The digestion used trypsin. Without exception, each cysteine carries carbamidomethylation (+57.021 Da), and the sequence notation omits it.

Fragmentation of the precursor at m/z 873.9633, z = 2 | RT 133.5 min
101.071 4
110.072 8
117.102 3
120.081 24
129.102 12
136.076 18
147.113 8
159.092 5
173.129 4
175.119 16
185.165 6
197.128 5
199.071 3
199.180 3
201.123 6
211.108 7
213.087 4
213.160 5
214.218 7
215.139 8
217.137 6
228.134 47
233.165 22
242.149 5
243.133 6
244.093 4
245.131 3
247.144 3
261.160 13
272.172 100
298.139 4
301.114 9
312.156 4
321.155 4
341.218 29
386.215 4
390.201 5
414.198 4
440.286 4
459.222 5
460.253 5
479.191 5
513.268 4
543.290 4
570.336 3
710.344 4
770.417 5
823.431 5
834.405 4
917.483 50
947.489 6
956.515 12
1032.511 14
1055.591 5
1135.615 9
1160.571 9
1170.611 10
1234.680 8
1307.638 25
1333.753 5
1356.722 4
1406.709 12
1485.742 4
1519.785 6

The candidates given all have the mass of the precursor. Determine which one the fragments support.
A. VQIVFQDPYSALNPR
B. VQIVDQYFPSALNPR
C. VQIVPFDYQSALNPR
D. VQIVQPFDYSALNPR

VQIVFQDPYSALNPR, listed as A.

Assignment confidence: 99%
Ion assignments: 101.07 -> immonium Q | 120.08 -> immonium F | 136.08 -> immonium Y | 175.12 -> y1 | 185.17 -> internal-IV-CO | 211.11 -> b2-NH3 | 213.09 -> internal-DP | 213.16 -> internal-IV | 228.13 -> b2 | 242.15 -> internal-QI | 244.09 -> internal-QD | 247.14 -> internal-VF | 272.17 -> y2 | 341.22 -> b3 | 386.22 -> y3 | 440.29 -> b4 | 570.34 -> y5 | 917.48 -> y8 | 1032.51 -> y9 | 1160.57 -> y10 | 1307.64 -> y11 | 1406.71 -> y12 | 1519.79 -> y13